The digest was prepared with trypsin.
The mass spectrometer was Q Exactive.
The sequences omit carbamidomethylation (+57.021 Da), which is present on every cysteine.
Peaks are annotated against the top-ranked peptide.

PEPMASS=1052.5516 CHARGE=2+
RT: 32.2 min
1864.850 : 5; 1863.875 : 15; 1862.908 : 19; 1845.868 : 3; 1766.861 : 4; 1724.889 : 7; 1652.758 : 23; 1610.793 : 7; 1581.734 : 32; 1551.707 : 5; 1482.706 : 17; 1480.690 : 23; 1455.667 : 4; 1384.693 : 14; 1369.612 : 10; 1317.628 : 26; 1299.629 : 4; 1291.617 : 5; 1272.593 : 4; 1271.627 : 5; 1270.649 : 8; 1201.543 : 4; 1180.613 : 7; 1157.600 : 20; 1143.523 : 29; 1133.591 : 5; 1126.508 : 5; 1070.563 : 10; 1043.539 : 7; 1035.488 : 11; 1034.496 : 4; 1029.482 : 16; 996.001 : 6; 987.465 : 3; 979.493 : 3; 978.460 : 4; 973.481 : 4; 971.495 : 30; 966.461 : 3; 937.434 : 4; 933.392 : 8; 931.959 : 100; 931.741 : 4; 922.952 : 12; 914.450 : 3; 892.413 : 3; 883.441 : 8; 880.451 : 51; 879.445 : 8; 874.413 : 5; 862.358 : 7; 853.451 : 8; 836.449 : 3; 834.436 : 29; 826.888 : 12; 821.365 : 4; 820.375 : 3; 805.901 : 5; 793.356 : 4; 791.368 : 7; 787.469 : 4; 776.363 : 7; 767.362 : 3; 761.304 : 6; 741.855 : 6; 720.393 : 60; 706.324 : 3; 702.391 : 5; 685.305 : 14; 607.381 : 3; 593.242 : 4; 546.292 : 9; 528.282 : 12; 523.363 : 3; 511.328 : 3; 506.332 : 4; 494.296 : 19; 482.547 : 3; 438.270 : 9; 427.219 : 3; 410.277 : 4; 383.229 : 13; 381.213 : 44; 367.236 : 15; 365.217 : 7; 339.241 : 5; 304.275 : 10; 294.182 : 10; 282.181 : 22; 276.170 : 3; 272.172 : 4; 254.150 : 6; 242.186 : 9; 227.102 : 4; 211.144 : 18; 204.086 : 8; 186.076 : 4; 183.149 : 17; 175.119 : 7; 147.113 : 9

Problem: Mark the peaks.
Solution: y1 +K 147.113, y2 +F 294.182, y3 +S 381.213, y4 +I 494.296, y6 +PE 720.393, y7 +N 834.436, y8 +H 971.495, y9 +V 1070.563, y10 +S 1157.600, y11 +C 1317.628, y12 +Y 1480.690, y13 +T 1581.734, y13^2 791.368, y14 +A 1652.758, y14^2 826.888, y15^2 +L 883.441, y16 +P 1862.908, y16^2 931.959, y17^2 +K 996.001, b2 +LK 242.186, b3 +P 339.241, b5 +LA 523.363, b7 +TY 787.469, b10 +CSV 1133.591, b11 +H 1270.649, b12 +N 1384.693, b14 +PE 1610.793, b14^2 805.901, b17^2 +ISF 979.493, y2-H2O 276.170, y6-H2O 702.391, y11-H2O 1299.629, y15-H2O^2 874.413, y16-NH3 1845.868, y16-H2O^2 922.952, b5-NH3 506.332, b6-NH3 607.381, b15-H2O^2 853.451, prec-H2O^2 1043.539, internal PL-CO 183.149, internal PL 211.144, internal PE 227.102, internal PLA 282.181, internal PLAT 383.229, internal KPLA 410.277, internal PEIS 427.219, internal PLATY 546.292, internal PLATYC 706.324

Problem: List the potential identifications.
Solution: {"LKPLATYCSVHNPEISFK": "99%"}